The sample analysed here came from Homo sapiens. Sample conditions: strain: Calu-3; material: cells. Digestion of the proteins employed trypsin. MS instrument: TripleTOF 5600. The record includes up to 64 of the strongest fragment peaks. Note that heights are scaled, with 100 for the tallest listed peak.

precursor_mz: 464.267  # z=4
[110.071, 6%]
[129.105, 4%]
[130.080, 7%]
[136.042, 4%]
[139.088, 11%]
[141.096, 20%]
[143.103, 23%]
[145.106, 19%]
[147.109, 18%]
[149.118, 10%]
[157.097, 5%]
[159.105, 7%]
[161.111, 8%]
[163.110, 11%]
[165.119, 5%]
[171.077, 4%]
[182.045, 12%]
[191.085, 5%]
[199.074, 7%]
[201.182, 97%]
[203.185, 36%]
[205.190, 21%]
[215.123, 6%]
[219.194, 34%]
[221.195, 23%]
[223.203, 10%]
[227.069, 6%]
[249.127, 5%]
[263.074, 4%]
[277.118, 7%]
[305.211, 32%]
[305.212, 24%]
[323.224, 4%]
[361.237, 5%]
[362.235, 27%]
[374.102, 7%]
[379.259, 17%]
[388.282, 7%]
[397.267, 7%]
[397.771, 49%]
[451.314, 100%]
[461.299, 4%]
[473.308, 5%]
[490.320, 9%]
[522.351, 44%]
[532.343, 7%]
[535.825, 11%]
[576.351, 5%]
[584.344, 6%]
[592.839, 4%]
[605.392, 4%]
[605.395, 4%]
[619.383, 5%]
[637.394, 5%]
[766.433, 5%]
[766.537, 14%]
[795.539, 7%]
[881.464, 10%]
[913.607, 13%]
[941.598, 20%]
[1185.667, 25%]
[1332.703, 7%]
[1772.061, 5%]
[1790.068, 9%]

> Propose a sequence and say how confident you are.
(+304.21)-GK(+304.21)FEDM(+15.99)AK(+304.21)
Chance of being right: 99%

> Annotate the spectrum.
  305.211 cleaved tag
  362.235 b1
  397.771 b2^2
  451.314 y1
  522.351 y2
  535.825 b4^2
  605.392 y3-CH4SO
  766.537 a2
  913.607 a3
  941.598 b3
  1185.667 b5
  1332.703 b6